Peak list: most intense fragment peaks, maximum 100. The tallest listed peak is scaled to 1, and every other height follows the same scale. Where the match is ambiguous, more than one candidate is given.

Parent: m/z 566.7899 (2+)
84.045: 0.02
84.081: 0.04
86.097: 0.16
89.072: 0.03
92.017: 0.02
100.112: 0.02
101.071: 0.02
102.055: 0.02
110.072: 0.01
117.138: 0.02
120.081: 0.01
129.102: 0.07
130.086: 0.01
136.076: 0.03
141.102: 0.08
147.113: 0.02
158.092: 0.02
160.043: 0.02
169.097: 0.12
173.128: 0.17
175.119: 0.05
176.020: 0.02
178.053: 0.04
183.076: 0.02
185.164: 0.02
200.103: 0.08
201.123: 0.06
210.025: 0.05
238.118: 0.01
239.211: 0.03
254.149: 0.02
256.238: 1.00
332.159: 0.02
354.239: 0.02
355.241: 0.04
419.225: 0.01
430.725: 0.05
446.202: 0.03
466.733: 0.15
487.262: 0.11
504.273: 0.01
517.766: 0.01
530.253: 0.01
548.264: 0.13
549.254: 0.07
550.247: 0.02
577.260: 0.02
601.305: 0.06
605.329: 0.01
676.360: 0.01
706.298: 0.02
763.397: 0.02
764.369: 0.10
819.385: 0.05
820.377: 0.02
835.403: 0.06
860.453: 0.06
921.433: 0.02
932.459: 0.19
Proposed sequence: TVPAYNPSQR (prob. 0.99)
Modifications: none | Calculated mass: 1131.5673 Da | Intensity explained: 30% | Backbone bonds with an ion: 6 of 9 | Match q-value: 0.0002 | Neutral mass: 1131.565 Da | Order not shown by the fragments: T1-V2, P7-Q9
Annotation:
  84.045 Imm-Q-NH3
  101.071 Imm-Q
  136.076 Imm-Y
  158.092 y1-NH3+
  173.128 a2+
  175.119 y1+
  201.123 b2+
  332.159 PAY internal
  446.202 PAYN internal
  466.733 y8++
  487.262 y4+
  601.305 y5+
  764.369 y6+
  835.403 y7+
  932.459 y8+

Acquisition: organism=Arabidopsis thaliana. Sample conditions: material: seedlings, GFP immunoprecipitate. Enzyme used for proteolysis: trypsin. Note that the instrument was Q Exactive Plus.